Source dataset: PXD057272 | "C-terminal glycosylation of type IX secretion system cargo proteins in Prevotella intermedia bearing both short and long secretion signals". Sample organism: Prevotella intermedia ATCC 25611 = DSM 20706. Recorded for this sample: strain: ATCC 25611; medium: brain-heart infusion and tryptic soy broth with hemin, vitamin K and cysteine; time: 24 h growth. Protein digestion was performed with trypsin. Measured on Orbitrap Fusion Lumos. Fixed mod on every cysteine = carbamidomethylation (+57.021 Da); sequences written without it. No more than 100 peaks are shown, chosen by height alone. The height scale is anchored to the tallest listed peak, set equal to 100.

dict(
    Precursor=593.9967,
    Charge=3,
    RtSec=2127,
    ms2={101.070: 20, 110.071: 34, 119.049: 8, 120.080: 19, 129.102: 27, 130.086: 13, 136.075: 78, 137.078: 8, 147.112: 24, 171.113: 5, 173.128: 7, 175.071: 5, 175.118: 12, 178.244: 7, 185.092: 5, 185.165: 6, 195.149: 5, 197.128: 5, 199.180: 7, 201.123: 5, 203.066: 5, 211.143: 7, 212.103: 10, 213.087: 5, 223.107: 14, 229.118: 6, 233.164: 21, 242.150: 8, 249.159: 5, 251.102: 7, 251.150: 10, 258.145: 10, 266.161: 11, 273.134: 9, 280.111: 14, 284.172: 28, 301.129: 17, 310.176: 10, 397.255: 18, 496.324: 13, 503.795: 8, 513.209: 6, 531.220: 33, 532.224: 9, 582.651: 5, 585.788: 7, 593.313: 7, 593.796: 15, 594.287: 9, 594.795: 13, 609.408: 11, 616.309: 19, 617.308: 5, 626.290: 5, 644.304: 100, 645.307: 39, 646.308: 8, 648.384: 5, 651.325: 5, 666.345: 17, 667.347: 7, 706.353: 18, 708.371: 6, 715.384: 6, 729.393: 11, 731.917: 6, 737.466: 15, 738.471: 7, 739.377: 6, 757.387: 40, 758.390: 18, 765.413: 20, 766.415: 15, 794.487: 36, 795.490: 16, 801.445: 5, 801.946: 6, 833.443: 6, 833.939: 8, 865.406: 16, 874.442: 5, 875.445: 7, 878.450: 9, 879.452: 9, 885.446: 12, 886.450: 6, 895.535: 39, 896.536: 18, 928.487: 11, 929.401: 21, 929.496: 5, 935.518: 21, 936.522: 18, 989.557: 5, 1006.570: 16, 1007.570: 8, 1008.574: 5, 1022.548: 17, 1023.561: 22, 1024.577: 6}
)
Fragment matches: 147.112 y1; 284.172 y2; 397.255 y3; 496.324 y4; 609.408 y5; 737.466 y7; 794.487 y8; 895.535 y9; 301.129 b2; 531.220 b4; 644.304 b5; 757.387 b6; 885.446 b7; 129.102 y1-H2O; 130.086 y1-NH3; 266.161 y2-H2O; 1006.570 y10-NH3; 731.917 y14-NH3^2+; 513.209 b4-H2O; 626.290 b5-H2O; 739.377 b6-H2O; 273.134 a2; 616.309 a5; 729.393 a6; 242.150 IQ internal; 251.150 IH internal; 101.070 imm. Q; 110.071 imm. H; 136.075 imm. Y; 137.078 imm. Y iso1; 532.224 b4 iso1; 617.308 a5 iso1; 645.307 b5 iso1; 646.308 b5 iso2; 738.471 y7 iso1; 758.390 b6 iso1; 795.490 y8 iso1; 886.450 b7 iso1; 896.536 y9 iso1; 1007.570 y10-NH3 iso1; 1008.574 y10-NH3 iso2
First choice: HYTELIQTGGALVIHK
Est. probability: 99%
Monoisotopic mass: 1778.9679 Da; Share of listed intensity explained: 59%; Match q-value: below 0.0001; Precursor neutral mass: 1778.968 Da; Order not fixed by the main ion series: H1-Y2, T3-E4, G10-A11